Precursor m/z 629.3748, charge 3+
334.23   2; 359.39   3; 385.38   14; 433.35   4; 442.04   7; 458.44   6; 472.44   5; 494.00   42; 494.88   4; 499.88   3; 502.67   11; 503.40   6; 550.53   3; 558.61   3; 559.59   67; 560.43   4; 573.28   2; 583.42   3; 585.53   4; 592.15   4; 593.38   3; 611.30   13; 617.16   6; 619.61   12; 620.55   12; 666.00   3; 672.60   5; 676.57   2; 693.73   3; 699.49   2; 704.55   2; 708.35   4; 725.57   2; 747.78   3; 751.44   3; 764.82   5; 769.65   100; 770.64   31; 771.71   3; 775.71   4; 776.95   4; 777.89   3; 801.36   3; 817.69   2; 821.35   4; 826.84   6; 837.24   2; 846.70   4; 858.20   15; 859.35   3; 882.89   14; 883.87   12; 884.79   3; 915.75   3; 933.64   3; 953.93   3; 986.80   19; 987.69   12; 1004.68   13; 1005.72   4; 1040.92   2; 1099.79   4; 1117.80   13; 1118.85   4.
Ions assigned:
* 359.39 = y3 +LAR
* 472.44 = y4 +L
* 585.53 = y5 +L
* 672.60 = y6 +S
* 769.65 = y7 +P
* 385.38 = y7++
* 882.89 = y8 +I
* 1040.92 = y10 +SA
* 592.15 = y12++ +AA
* 826.84 = y17++
* 334.23 = b3 +YAV
* 433.35 = b4 +V
* 704.55 = b7 +SAL
* 775.71 = b8 +A
* 846.70 = b9 +A
* 933.64 = b10 +S
* 1004.68 = b11 +A
* 502.67 = b11++
* 1117.80 = b12 +I
* 559.59 = b12++
* 494.00 = b11-H2O++
* 1099.79 = b12-H2O
* 770.64 = y7 iso1
* 1005.72 = b11 iso1
* 1118.85 = b12 iso1
Match: YAVVSALAASAIPSLLLAR
Estimated probability: 99%
Could also be: none
Molecular formula: C87H148N22O24
Theoretical neutral mass: 1885.1037 Da
Error: -0.6 ppm
Bonds covered: 13 of 18
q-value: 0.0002

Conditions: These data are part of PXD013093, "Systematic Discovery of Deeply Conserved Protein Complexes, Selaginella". Source species: Selaginella moellendorffii. Sample conditions: run type: fraction series; material: green tissue; extract: native protein extract, size exclusion chromatography; fraction: SEC fraction 04. Cleavage enzyme: trypsin. Instrument | Orbitrap Fusion Lumos. Fragments were measured at unit resolution, so match them within 0.5 m/z.